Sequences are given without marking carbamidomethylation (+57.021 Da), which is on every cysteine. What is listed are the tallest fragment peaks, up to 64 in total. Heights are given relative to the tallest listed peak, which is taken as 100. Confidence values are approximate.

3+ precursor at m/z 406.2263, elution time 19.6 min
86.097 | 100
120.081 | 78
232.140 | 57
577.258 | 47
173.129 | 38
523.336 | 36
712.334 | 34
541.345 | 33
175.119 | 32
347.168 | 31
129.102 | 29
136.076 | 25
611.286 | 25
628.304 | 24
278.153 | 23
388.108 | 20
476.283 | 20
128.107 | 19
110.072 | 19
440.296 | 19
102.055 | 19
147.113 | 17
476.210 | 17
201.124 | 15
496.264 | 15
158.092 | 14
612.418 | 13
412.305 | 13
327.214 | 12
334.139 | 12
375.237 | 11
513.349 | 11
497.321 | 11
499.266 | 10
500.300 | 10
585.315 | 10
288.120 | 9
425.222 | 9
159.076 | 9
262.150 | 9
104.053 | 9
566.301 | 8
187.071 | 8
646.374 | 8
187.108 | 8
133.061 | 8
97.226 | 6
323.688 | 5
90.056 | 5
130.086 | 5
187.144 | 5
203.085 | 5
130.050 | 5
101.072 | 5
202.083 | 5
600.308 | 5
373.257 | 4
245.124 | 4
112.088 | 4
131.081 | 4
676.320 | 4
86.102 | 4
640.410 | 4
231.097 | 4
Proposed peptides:
1. RIGLTVTEDGR	near certain
Precursor mass error: -0.1 ppm
Intensity explained: 43%
Bond coverage: 8 of 10
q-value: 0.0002
Protein: Lipoprotein (MXAN_2866, Q1D8E6)
Location: 136-146
Peaks accounted for: 86.097 is imm. L/I, 102.055 is imm. E, 112.088 is imm. R-NH3, 158.092 is y1-NH3, 175.119 is y1, 232.140 is y2, 327.214 is b3, 347.168 is y3, 412.305 is a4, 440.296 is b4, 476.210 is y4, 513.349 is a5, 523.336 is b5-H2O, 541.345 is b5, 577.258 is y5, 612.418 is a6, 640.410 is b6, 676.320 is y6
Probably mixed in: GRVEGELTLSR [z=3] - 262.150 is y2, 375.237 is y3, 476.283 is y4, 499.266 is b5, 628.304 is b6

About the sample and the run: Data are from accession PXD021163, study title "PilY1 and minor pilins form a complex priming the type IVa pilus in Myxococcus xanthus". Material from Myxococcus xanthus DK 1622 was analysed. Proteolysis: trypsin. The data come from Q Exactive.